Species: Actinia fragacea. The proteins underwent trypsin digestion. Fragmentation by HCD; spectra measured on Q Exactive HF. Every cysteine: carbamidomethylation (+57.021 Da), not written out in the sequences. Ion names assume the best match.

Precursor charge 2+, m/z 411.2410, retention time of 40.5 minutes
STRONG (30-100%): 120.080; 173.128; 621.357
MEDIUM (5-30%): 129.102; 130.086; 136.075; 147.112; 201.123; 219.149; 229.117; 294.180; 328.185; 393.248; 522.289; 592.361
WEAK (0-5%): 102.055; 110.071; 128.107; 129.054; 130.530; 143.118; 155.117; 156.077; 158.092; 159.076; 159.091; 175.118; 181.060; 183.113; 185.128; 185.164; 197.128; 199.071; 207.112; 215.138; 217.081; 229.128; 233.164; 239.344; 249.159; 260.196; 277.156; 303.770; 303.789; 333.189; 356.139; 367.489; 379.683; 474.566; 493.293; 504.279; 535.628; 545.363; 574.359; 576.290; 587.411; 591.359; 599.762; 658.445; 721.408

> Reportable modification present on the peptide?
Nope.

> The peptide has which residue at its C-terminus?
The residue is lysine (K).

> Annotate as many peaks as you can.
m/z 147.112: y(1)
m/z 294.180: y(2)
m/z 393.248: y(3)
m/z 522.289: y(4)
m/z 621.357: y(5)
m/z 201.123: b(2)
m/z 129.102: y(1)-H2O
m/z 130.086: y(1)-NH3
m/z 277.156: y(2)-NH3
m/z 504.279: y(4)-H2O
m/z 183.113: b(2)-H2O
m/z 173.128: a(2)
m/z 229.117: VE internal
m/z 328.185: VEV internal
m/z 102.055: imm(E)
m/z 120.080: imm(F)

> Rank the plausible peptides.
  SLVEVFK [99%]

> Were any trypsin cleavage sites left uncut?
None were missed.

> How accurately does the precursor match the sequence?
The m/z calculates to 411.2420, so the error is -2.4 ppm.

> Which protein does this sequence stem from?
Caspase-3-like (LOC116305833, A0A6P8J0G4, Actinia tenebrosa), residues 255 to 261.

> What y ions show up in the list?
y1, y2, y3, y4 and y5.